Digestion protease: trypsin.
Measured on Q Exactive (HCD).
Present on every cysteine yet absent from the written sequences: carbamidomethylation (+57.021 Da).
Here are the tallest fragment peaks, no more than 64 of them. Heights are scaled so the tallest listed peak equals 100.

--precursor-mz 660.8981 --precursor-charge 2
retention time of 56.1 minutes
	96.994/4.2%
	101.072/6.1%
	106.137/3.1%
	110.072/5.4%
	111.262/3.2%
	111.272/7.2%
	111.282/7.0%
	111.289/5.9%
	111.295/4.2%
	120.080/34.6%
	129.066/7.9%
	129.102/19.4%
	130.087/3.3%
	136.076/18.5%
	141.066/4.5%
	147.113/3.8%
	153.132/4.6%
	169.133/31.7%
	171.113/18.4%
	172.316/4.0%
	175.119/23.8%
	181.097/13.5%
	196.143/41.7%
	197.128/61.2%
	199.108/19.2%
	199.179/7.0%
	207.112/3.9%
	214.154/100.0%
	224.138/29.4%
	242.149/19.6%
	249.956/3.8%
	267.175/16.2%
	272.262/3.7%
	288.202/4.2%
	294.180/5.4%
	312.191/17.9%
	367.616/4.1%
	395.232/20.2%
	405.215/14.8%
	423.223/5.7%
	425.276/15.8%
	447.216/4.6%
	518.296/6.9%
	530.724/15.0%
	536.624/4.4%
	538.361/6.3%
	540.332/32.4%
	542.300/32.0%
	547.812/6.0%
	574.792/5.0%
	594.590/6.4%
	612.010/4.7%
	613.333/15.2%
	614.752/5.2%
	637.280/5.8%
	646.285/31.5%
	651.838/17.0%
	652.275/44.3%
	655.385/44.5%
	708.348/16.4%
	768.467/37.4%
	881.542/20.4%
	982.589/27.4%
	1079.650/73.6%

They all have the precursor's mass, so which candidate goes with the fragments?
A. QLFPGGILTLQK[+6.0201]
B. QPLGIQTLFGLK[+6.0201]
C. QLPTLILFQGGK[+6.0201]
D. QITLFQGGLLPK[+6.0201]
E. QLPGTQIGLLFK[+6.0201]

Option C. b and y ions matched to peaks: 4 for A, 2 for B, 11 for C, 4 for D and 5 for E.

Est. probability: 0.99
Ion assignments:
ion	m/z
y1	153.132
y3	267.175
y4	395.232
y5	542.300
y6	655.385
y7	768.467
y8	881.542
y9	982.589
y10	1079.650
y10^2	540.332
b2	242.149
b2-H2O	224.138
b4-NH3	423.223
a1	101.072
a2	214.154
internal-PT-CO	171.113
internal-PT-H2O	181.097
internal-PT	199.108
internal-LPT-H2O	294.180
internal-LPT	312.191
internal-LPTL	425.276
internal-PTLIL	538.361
F immonium	120.080